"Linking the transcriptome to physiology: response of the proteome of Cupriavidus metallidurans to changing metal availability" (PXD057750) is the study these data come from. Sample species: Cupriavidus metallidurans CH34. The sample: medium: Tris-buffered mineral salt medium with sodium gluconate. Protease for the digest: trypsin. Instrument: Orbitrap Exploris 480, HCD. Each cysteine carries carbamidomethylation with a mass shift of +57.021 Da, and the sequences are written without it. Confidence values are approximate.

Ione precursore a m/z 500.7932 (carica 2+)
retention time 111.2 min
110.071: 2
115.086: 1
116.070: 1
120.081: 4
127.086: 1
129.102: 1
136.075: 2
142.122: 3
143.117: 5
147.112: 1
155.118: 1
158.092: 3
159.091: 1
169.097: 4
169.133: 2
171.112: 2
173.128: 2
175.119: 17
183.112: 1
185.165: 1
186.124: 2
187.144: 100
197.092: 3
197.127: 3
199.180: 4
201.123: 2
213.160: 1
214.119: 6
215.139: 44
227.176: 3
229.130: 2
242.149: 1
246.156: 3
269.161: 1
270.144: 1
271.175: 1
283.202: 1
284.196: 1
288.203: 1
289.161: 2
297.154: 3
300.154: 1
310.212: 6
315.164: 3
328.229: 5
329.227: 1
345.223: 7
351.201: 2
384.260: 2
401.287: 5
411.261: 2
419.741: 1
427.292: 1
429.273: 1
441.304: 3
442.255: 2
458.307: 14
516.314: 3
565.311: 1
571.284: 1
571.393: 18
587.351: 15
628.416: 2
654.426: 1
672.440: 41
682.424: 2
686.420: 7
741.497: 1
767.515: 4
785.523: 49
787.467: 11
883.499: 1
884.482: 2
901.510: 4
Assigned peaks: 175.119 -> y1 +R; 288.203 -> y2 +L; 401.287 -> y3 +L; 516.314 -> y4 +D; 587.351 -> y5 +A; 686.420 -> y6 +V; 787.467 -> y7 +T; 901.510 -> y8 +N; 214.119 -> b2 +VN; 315.164 -> b3 +T; 158.092 -> y1-NH3; 271.175 -> y2-NH3; 384.260 -> y3-NH3; 883.499 -> y8-H2O; 884.482 -> y8-NH3; 442.255 -> y8-H2O^2; 197.092 -> b2-NH3; 297.154 -> b3-H2O; 186.124 -> a2
Candidate: VNTVADLLR
Confidence: almost certain
Chemical formula: C43H77N13O14
Intensity explained: 19%
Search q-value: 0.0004
Protein match: Two component transcriptional regulator, LuxR family (Rmet_1194, Q1LP46)
Protein's organism: Cupriavidus metallidurans
Measured neutral mass: 999.572 Da
Stretches of unproven order: none